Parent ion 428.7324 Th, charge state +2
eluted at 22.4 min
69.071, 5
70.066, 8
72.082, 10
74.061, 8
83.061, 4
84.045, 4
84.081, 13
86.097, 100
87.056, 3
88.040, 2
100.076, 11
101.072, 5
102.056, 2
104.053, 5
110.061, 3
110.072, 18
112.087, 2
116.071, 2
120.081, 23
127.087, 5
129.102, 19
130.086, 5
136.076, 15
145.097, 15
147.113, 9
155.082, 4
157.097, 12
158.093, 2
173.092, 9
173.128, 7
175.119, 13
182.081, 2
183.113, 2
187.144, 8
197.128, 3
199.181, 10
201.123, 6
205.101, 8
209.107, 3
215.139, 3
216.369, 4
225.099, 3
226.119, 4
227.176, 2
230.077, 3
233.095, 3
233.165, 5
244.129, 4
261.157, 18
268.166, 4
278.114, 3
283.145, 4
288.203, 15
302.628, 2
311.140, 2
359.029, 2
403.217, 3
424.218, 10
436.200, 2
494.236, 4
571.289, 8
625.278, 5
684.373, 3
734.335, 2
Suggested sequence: ATLFYNK
Assignment confidence: very strong, 99%
Modified residues: none; Calculated monoisotopic mass: 855.4491 Da; Explained intensity: 58%; Bonds covered: 5 of 6; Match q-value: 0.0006; Protein: ATP synthase subunit gamma, mitochondrial (EmuJ_000115600, A0A087VYT8); Protein positions: 181-187; Taxon: Echinococcus multilocularis; Precursor neutral mass: 855.450 Da
Ions assigned: 74.061: Imm-T; 84.081: Imm-K-NH3; 86.097: Imm-L/I; 87.056: Imm-N; 120.081: Imm-F; 129.102: y1-H2O; 130.086: y1-NH3; 136.076: Imm-Y; 145.097: a2; 147.113: y1; 155.082: b2-H2O; 173.092: b2; 187.144: internal-TL-CO; 197.128: internal-TL-H2O; 215.139: internal-TL; 244.129: y2-NH3; 261.157: y2; 268.166: b3-H2O; 278.114: internal-YN; 283.145: internal-FY-CO; 311.140: internal-FY; 424.218: y3; 571.289: y4; 684.373: y5

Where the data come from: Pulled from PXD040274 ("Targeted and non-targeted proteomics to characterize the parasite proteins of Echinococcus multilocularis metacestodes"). Taxon: Echinococcus multilocularis. The sample: material: metacestode vesicle tissue; method: nanoLC C18, Q Exactive, data-dependent label-free. Proteins were proteolysed with trypsin. Fragmented by HCD.